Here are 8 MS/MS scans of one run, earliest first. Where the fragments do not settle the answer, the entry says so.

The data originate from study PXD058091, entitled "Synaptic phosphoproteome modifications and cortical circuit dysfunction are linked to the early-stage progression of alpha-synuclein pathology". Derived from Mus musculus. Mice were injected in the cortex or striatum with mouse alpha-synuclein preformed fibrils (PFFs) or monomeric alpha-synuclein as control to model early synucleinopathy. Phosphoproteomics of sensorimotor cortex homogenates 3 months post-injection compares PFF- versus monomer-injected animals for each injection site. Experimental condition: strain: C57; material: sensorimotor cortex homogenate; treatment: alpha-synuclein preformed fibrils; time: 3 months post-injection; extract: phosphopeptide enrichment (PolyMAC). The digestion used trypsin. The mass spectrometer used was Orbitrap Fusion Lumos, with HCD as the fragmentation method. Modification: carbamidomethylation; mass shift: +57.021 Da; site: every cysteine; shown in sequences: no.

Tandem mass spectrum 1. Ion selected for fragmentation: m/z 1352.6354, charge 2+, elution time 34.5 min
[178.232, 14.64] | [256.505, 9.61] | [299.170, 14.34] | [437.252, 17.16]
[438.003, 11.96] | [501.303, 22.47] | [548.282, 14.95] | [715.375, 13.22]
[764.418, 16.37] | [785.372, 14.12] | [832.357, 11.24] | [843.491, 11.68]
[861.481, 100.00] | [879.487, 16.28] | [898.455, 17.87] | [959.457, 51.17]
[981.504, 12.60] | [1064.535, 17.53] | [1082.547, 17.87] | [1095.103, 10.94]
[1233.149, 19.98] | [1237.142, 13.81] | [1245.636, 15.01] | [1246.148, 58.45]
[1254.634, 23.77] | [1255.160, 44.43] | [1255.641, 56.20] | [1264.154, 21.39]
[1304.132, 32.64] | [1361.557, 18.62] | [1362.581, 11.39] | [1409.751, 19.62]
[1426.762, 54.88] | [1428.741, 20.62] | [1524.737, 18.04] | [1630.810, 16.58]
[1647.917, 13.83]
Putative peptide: AAVGVTGNDITT(+79.97)PPNKEPPPS(+79.97)PEKK
Assignment confidence: 85%
Other contenders: other (15%)
Peak labels:
y8-H3PO4+ 861.481
y13-H3PO4+ 1426.762
y8+ 959.457
y4+ 501.303
y13+ 1524.737
b10+ 898.455
b12-H3PO4+ 1082.547
internal-PPNK 437.252
y7-H3PO4+ 764.418
b4+ 299.170
b9+ 785.372
b11-H2O+ 981.504

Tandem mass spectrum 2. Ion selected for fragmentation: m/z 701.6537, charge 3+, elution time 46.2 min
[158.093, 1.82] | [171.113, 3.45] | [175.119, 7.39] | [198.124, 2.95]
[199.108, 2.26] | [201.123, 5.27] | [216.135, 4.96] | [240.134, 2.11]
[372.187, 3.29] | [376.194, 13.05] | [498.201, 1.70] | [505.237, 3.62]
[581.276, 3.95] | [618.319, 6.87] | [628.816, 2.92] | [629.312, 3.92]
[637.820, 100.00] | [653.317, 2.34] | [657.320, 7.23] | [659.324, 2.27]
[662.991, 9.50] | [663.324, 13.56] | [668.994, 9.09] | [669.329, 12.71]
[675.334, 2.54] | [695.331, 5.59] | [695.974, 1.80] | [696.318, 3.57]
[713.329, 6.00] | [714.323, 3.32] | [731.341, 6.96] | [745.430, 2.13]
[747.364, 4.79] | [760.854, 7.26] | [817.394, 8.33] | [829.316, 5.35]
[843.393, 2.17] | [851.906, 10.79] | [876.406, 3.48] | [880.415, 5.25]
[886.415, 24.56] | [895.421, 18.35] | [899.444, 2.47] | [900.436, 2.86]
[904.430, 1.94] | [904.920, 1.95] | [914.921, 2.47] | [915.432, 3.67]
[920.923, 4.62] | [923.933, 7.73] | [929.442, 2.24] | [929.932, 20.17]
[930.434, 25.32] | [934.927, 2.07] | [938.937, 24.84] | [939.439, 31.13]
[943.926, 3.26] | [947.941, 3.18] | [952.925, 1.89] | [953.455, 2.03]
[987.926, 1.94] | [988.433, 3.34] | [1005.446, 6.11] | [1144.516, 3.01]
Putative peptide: KSSS(+79.97)LMDIREEELEGGSR
Assignment confidence: 95%
Peak labels:
y11++ 637.820
y17-H3PO4++ iso1 939.439
y17-H3PO4++ 938.937
y16-H3PO4++ 895.421
y4+ 376.194
prec-H3PO4+++ iso1 669.329
y15-H3PO4++ 851.906
prec-H3PO4+++ 668.994
y14++ 817.394
y1+ 175.119
y13++ 760.854
b7-H3PO4+ 731.341
y6+ 618.319
y9+ 1005.446
y12++ 695.331
b7+ 829.316
b2+ 216.135
y7+ 747.364
y10++ 581.276
y11-NH3++ 629.312
y5+ 505.237
y8+ 876.406
y17++ iso1 988.433
b4-H3PO4+ 372.187
y10-NH3+ 1144.516
b2-H2O+ 198.124
y11-H2O++ 628.816
b2-NH3+ 199.108
y17++ 987.926
y1-NH3+ 158.093
prec-NH3+++ 695.974

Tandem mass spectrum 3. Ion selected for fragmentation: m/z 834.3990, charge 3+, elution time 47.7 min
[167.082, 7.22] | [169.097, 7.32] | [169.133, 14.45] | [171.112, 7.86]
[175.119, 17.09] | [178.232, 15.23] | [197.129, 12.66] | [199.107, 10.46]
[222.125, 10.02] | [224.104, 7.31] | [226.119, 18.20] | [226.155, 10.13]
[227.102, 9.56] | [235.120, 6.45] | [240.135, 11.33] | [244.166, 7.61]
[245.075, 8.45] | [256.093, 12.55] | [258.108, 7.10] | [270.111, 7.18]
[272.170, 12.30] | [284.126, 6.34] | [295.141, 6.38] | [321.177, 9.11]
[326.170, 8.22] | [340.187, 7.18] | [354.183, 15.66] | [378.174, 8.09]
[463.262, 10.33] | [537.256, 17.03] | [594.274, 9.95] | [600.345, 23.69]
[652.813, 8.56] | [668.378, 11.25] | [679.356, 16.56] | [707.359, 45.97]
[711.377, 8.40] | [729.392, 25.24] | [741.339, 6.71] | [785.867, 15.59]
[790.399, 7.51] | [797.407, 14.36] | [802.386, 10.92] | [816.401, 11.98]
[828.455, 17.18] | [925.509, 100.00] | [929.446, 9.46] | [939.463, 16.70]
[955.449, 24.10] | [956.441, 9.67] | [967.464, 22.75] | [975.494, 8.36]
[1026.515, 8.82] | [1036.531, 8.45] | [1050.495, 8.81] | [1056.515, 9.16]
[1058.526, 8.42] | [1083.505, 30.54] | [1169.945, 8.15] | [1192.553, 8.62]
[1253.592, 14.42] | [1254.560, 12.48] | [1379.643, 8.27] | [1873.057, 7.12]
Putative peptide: ASDEPDRALQTS(+79.97)PQPVEGTGLPR
Assignment confidence: 75%
Other contenders: ASDEPDRALQT(+79.97)SPQPVEGTGLPR (15%)
Too few site-determining ions to place the modification firmly.
Peak labels, assuming the first:
y9+ 925.509
b10+ 1083.505
y7+ 729.392
b9+ 955.449
y6+ 600.345
y8+ 828.455
y1+ 175.119
b3-H2O+ 256.093
y2+ 272.170
y9++ 463.262
y10-NH3+ 1036.531
y7-H2O+ 711.377
internal-PVE 326.170

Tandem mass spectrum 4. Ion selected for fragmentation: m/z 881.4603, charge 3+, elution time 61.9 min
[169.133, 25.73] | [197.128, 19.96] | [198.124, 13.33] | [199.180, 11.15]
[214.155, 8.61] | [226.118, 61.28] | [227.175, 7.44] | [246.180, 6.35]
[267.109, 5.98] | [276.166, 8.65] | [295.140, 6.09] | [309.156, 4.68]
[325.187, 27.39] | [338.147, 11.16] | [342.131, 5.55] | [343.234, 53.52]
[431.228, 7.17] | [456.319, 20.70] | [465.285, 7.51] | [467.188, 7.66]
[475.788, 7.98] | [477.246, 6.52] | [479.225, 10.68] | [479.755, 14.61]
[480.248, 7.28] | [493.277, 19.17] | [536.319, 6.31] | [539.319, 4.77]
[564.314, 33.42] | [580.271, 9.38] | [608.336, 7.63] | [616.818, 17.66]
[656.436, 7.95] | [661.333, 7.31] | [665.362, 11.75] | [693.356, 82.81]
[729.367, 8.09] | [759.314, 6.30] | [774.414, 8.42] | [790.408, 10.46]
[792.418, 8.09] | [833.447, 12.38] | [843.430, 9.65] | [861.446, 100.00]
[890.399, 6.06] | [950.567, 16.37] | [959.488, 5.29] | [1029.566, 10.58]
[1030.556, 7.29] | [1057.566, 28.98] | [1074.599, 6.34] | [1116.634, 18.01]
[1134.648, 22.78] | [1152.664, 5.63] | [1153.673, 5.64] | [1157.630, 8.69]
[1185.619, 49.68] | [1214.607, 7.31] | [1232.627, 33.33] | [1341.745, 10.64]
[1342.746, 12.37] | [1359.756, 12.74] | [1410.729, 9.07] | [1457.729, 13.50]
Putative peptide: LLEHAEPAPVQPQPSS(+79.97)PQTVLPVK
Assignment confidence: 98%
Peak labels:
b8+ 861.446
b6+ 693.356
internal-QP 226.118
y3+ 343.234
b11+ 1185.619
b5+ 564.314
y11+ 1232.627
b10+ 1057.566
internal-PVQ 325.187
internal-PV-CO 169.133
y11-H3PO4+ 1134.648
y4+ 456.319
internal-PV 197.128
b4+ 493.277
y11++ 616.818
y9-H3PO4+ 950.567
b9++ 479.755
y13+ 1457.729
internal-QP-CO 198.124
y13-H3PO4+ 1359.756
a8+ 833.447
a6+ 665.362
internal-EHA 338.147
a2+ 199.180
a10+ 1029.566
b7+ 790.408
b8-H2O+ 843.430
b13+ 1410.729
a11+ 1157.630
y13++ 729.367
y9-H3PO4++ 475.788
y6+ 656.436
internal-EHAE 467.188
a4+ 465.285
b2+ 227.175
y11-H2O+ 1214.607
b8++ 431.228
y2+ 246.180
a5+ 536.319
internal-EH 267.109
internal-PQTVL 539.319

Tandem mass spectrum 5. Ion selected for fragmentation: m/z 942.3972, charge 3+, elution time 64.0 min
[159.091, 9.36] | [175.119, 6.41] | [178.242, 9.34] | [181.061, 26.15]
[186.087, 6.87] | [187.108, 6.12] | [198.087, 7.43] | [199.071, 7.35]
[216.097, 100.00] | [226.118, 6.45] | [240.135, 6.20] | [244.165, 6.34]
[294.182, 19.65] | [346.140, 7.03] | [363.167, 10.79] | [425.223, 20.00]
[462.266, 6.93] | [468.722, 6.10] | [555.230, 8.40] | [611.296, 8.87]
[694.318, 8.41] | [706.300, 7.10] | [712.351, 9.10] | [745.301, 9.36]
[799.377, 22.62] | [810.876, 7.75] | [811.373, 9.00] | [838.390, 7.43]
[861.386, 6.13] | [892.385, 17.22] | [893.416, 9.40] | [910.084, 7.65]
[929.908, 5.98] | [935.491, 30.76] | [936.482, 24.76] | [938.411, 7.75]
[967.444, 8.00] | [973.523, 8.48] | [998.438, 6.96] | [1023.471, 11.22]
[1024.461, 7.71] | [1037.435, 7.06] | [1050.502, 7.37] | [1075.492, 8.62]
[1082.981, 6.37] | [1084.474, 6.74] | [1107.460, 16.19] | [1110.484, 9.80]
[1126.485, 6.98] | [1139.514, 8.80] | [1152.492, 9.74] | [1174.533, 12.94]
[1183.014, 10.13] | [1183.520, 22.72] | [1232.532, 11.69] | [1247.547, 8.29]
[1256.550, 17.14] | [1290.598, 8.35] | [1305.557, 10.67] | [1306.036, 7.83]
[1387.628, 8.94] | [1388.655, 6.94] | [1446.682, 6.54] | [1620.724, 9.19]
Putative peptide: SQFSESESRS(+79.97)PLEEESHSTWMFK
Assignment confidence: 80%
Other contenders: SQFSES(+79.97)ESRSPLEEESHSTWMFK (10%); SQFSESES(+79.97)RSPLEEESHSTWMFK (10%)
Too few site-determining ions to place the modification firmly.
Peak labels, assuming the first:
b2+ 216.097
y20-H3PO4++ iso1 1183.520
y6+ 799.377
y3+ 425.223
y2+ 294.182
y21-H3PO4++ 1256.550
b10-H3PO4+ 1107.460
y8+ 1023.471
b3+ 363.167
y21++ 1305.557
y20-H3PO4++ 1183.014
y9+ 1152.492
immonium W 159.091
y13+ 1620.724
y5+ 712.351
y13++ iso1 811.373
y4+ 611.296
y19-H3PO4++ 1139.514
y13++ 810.876
b2-H2O+ 198.087
b2-NH3+ 199.071
b3-NH3+ 346.140
y7++ 468.722

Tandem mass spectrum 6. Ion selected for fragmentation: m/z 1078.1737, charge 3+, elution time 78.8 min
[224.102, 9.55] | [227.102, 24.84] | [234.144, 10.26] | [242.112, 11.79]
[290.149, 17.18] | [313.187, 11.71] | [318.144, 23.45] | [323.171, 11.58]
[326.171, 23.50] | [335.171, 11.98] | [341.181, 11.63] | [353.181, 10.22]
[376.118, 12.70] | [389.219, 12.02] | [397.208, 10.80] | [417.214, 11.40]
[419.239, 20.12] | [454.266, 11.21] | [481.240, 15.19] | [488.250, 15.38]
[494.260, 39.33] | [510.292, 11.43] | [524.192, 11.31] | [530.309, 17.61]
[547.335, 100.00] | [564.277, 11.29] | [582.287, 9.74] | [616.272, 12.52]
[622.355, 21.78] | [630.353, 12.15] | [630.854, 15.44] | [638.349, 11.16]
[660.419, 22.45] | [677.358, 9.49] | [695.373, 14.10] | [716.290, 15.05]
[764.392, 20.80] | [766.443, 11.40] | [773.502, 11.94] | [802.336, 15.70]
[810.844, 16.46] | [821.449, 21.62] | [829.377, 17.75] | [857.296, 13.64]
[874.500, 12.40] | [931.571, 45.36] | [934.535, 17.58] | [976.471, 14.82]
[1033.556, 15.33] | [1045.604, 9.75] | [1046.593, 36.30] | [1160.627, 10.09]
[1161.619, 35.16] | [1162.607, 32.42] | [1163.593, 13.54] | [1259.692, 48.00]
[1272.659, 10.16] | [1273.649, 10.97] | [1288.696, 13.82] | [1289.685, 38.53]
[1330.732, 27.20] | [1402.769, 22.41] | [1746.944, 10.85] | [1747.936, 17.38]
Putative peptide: MEDPGSVLSTACGT(+79.97)PGYVAPEVLAQKPYSK
Assignment confidence: 70%
Other contenders: MEDPGSVLS(+79.97)TACGTPGYVAPEVLAQKPYSK (10%); MEDPGSVLST(+79.97)ACGTPGYVAPEVLAQKPYSK (5%)
Too few site-determining ions to place the modification firmly.
Peak labels, assuming the first:
y11+ 1259.692
y4+ 494.260
y12+ 1330.732
internal-PEV 326.171
internal-PGY 318.144
y5+ 622.355
y7+ 821.449
b8+ 829.377
y8+ 934.535
y16+ iso1 1747.936
y11++ iso1 630.854
internal-PGYVA 488.250
b7+ 716.290
b3+ 376.118
y11++ 630.353
internal-KPY 389.219
internal-PGS 242.112
internal-LAQ 313.187
internal-PGSV 341.181
internal-PEVLA 510.292
internal-PGYV 417.214
internal-PGSVL 454.266
internal-PEVLAQ 638.349
y16+ 1746.944
y3+ 397.208
y2+ 234.144
internal-PGS-H2O 224.102

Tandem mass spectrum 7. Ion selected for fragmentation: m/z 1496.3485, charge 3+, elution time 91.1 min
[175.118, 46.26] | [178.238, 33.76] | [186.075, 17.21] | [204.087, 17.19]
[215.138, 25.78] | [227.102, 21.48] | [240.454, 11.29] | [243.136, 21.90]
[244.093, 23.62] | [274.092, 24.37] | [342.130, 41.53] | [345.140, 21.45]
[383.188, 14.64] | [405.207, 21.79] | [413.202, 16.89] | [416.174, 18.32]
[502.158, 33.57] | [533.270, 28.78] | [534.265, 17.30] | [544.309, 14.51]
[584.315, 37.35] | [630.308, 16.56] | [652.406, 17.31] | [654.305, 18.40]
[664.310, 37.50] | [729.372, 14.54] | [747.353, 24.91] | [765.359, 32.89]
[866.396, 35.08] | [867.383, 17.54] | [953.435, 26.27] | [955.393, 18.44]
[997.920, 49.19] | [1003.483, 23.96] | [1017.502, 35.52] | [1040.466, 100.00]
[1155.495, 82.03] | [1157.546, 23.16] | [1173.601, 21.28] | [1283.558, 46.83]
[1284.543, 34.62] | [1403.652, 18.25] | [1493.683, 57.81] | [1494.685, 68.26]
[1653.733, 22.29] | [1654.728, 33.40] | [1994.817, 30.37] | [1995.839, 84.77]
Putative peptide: EIAS(+79.97)PSSPVKVEVTITDQALESMPEDCPIQDSSTTMQTER
Assignment confidence: 45%
Other contenders: EIASPSS(+79.97)PVKVEVTITDQALESMPEDCPIQDSSTTMQTER (35%); EIASPS(+79.97)SPVKVEVTITDQALESMPEDCPIQDSSTTMQTER (10%)
Too few site-determining ions to place the modification firmly.
Peak labels, assuming the first:
y9+ 1040.466
y10+ 1155.495
y13+ iso1 1494.685
y13+ 1493.683
y17++ 997.920
y11+ 1283.558
y1+ 175.118
internal-PED 342.130
y5+ 664.310
y7+ 866.396
internal-PEDC 502.158
y14+ iso1 1654.728
y6+ 765.359
y17+ 1994.817
y4+ 533.270
y8+ 953.435
a2+ 215.138
y13++ 747.353
internal-DQ 244.093
b11-H2O+ 1157.546
y14+ 1653.733
b2+ 243.136
y3+ 405.207
internal-PE 227.102
internal-TDQ 345.140
b7-H3PO4+ 654.305
internal-TDQA 416.174
internal-PVKVEV 652.406
y6++ 383.188

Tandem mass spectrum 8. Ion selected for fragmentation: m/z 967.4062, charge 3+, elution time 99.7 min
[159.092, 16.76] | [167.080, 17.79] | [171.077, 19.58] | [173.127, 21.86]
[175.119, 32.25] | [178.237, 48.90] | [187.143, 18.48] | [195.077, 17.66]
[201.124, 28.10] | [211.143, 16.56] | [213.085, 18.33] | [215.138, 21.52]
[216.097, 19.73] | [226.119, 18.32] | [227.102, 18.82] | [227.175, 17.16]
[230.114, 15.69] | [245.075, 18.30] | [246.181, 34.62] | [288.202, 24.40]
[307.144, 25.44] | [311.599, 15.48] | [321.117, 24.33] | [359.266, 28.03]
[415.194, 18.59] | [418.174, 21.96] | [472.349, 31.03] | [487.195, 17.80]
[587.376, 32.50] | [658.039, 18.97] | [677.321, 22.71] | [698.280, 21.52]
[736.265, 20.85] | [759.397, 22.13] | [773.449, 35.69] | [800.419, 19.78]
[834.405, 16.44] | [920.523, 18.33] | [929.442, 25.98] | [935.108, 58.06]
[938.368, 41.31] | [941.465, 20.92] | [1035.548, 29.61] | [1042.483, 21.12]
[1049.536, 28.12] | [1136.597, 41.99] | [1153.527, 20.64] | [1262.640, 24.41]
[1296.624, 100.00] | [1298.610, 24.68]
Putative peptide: QACS(+79.97)PCSSQSSSSGICTDFWDLLVK
Assignment confidence: 55%
Other contenders: QACSPCS(+79.97)SQSSSSGICTDFWDLLVK (5%); QACSPCSS(+79.97)QSSSSGICTDFWDLLVK (5%); QACSPCSSQS(+79.97)SSSGICTDFWDLLVK (5%); other (30%)
Too few site-determining ions to place the modification firmly.
Peak labels, assuming the first:
y10+ 1296.624
y9+ 1136.597
y6+ 773.449
y2+ 246.181
y5+ 587.376
y4+ 472.349
y8+ 1035.548
y3+ 359.266
internal-SGIC 418.174
internal-WDL 415.194
y7+ 920.523
immonium W 159.092